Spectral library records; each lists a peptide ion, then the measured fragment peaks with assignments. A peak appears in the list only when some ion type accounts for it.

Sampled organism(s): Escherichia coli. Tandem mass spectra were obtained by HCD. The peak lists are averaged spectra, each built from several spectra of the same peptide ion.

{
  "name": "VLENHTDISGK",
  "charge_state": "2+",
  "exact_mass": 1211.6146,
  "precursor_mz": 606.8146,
  "MZ": [84.081, 86.097, 101.107, 102.055, 110.071, 129.102, 130.086, 147.113, 185.165, 186.124, 187.107, 201.123, 204.134, 213.160, 215.138, 243.133, 252.108, 291.166, 342.203, 354.141, 379.195, 404.250, 427.706, 436.217, 491.733, 500.738, 519.277, 548.278, 548.770, 557.281, 565.304, 593.302, 597.804, 598.306, 620.325, 739.372, 757.385, 791.364, 792.357, 809.378, 871.426, 922.461, 982.456, 983.445, 1000.471],
  "h": [32, 80, 4, 7, 42, 59, 21, 42, 100, 11, 4, 5, 37, 49, 8, 11, 5, 36, 6, 4, 9, 24, 5, 17, 21, 20, 9, 8, 8, 42, 8, 6, 11, 17, 22, 3, 16, 9, 6, 14, 16, 6, 8, 6, 25],
  "assignment": ["K-NH3 immonium", "L/I immonium", "K immonium", "E immonium", "H immonium", "y1-H2O", "y1-NH3", "y1", "a2", "y2-H2O", "y2-NH3", "int. IS", "y2", "b2", "int. LE-CO", "int. LE", "int. NH", "y3", "b3", "int. HTD", "y7^2+", "y4", "y8-NH3^2+", "y8^2+", "y9-H2O^2+", "y9^2+", "y5", "y10-H2O^2+", "y10-NH3^2+", "y10^2+", "a5", "b5", "precursor-H2O^2+", "precursor-NH3^2+", "y6", "y7-H2O", "y7", "b7-H2O", "b7-NH3", "b7", "y8", "b8", "y9-H2O", "y9-NH3", "y9"]
}
Match probability: 99%

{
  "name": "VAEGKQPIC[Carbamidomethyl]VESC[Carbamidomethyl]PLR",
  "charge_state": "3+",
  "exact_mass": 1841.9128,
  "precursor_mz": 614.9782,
  "MZ": [101.071, 102.055, 112.087, 133.043, 143.118, 158.092, 171.113, 175.119, 297.155, 314.181, 315.166, 339.166, 339.202, 368.229, 385.255, 389.148, 443.225, 528.259, 545.284, 595.320, 613.329, 632.317, 743.353, 761.359, 860.428, 1020.456, 1133.535, 1230.595],
  "h": [34, 35, 8, 30, 91, 10, 56, 48, 18, 18, 8, 8, 9, 42, 31, 7, 20, 9, 13, 8, 27, 64, 9, 62, 41, 55, 13, 100],
  "assignment": ["Q immonium", "E immonium", "R-NH3 immonium", "C(cam) immonium", "a2", "y1-NH3", "b2", "y1", "int. EGK-H2O", "int. GKQ", "int. EGK", "b4-H2O", "int. QPI", "y3-NH3", "y3", "int. C[Carbamidomethyl]VE", "int. EGKQ", "y4-NH3", "y4", "b6-H2O", "b6", "y5", "y6-H2O", "y6", "y7", "y8", "y9", "y10"]
}
Match probability: 99%